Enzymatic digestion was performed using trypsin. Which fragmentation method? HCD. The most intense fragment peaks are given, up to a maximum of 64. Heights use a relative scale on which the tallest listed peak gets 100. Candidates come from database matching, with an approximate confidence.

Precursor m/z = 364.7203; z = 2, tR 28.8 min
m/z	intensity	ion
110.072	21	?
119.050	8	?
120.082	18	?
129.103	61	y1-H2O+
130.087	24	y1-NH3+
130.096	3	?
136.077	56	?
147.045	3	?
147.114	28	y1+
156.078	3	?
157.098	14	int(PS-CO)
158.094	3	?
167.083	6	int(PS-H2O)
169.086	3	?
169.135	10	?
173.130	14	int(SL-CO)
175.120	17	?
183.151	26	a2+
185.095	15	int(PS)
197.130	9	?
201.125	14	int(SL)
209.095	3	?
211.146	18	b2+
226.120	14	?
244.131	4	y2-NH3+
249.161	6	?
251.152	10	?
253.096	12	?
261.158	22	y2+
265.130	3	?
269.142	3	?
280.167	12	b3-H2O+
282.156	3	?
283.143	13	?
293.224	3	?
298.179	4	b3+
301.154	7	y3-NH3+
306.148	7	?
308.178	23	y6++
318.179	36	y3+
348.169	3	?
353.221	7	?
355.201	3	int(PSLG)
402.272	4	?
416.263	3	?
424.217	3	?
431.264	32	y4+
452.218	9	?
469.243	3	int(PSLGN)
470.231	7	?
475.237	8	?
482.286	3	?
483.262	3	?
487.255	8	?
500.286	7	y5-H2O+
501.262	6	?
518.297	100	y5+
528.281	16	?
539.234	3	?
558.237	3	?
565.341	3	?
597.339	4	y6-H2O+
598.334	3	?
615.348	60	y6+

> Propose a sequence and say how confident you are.
* LPSLGNK	99%